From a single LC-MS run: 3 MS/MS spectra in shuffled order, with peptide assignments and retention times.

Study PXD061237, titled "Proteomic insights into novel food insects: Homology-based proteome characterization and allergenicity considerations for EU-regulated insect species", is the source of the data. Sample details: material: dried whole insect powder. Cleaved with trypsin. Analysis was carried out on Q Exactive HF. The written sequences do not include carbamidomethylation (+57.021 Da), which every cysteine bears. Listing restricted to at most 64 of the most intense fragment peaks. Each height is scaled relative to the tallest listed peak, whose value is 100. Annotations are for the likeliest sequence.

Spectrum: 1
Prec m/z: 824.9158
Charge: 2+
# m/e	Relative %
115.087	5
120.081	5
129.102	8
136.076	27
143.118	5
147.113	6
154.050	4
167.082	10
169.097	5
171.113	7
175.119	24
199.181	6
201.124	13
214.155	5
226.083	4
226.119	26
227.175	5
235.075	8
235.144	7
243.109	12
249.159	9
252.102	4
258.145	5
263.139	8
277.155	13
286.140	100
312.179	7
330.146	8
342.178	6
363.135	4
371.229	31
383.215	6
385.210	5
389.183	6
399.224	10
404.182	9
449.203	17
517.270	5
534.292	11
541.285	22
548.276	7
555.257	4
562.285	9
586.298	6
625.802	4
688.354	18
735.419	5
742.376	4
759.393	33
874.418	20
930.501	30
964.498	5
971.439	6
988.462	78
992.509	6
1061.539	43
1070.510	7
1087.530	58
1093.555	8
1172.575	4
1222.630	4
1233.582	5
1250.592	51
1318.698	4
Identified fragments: y1 +R (175.119), y2 +H (312.179), y3 +A (383.215), y5 +GT (541.285), y6 +F (688.354), y7 +A (759.393), y8 +D (874.418), y9 +N (988.462), b2 +LG (171.113), b3 +D (286.140), b4 +V (385.210), b5 +Y (548.276), y9-NH3 (971.439), a2 (143.118), a3 (258.145), internal VY-CO (235.144), internal YI-CO (249.159), internal VY (263.139), internal YI (277.155), immonium F (120.081), immonium Y (136.076)
Sequences that fit: {"LGDVYINDAFGTAHR": "high, 99%"}
Elution time: 32.8 minutes

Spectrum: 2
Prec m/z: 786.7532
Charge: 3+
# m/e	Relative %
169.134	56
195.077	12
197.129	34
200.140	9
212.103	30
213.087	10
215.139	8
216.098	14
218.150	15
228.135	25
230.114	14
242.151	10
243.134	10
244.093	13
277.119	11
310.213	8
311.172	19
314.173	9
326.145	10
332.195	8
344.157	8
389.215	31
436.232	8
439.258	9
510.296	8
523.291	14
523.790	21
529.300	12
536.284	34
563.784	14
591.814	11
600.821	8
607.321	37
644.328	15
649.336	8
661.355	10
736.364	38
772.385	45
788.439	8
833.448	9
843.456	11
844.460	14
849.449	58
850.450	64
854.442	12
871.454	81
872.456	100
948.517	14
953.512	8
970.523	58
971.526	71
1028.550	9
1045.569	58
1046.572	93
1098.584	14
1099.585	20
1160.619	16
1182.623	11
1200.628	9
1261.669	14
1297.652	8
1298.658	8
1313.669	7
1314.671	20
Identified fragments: y2 +AK (218.150), y3 +N (332.195), y4 +G (389.215), y5 +F (536.284), y6 +A (607.321), y7 +E (736.364), y8 +L (849.449), y9 +V (948.517), y10 +P (1045.569), y10++ (523.291), b5 (529.300), b6 +D (644.328), b7 +Q (772.385), b8 +V (871.454), b8++ (436.232), b9 +V (970.523), b10 +Q (1098.584), b12 +TN (1313.669), y2-H2O (200.140), y10-NH3 (1028.550), a8 (843.456), internal PV-CO (169.134), internal PV (197.129), internal NP (212.103), internal TL (215.139), internal TN (216.098), internal QV (228.135), internal QT (230.114), internal LE (243.134), internal DQ (244.093), internal PVL (310.213), internal NPV (311.172), internal LEA (314.173), internal QTN-H2O (326.145), internal QTN (344.157), internal PVLE (439.258), internal PVLEA (510.296)
Sequences that fit: {"KGTLEDQVVQTNPVLEAFGNAK": "high, 99%"}
Elution time: 43.5 minutes

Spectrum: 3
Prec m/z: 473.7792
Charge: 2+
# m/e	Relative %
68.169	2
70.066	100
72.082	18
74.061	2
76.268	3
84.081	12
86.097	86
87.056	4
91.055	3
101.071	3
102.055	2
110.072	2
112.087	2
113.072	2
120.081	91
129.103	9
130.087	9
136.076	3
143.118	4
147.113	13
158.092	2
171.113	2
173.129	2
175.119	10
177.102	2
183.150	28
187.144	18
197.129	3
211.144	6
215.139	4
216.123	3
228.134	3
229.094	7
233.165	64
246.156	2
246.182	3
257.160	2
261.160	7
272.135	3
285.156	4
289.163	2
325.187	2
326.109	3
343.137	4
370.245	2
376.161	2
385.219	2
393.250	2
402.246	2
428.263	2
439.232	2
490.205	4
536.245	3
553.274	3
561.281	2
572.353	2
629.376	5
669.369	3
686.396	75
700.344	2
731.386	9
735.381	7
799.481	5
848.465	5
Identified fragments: y1 +R (175.119), y2 +N (289.163), y3 +L (402.246), y5 +GL (572.353), y6 +G (629.376), y7 +G (686.396), y8 +I (799.481), b2 +FI (261.160), y1-NH3 (158.092), y2-NH3 (272.135), y3-NH3 (385.219), y7-NH3 (669.369), a2 (233.165), internal IG-CO (143.118), internal IG (171.113), internal LN (228.134), internal IGGG (285.156), immonium L/I (86.097), immonium N (87.056), immonium R-NH3 (112.087), immonium F (120.081)
Sequences that fit: {"FIGGGLLNR": "high, 99%"}
Elution time: 32.4 minutes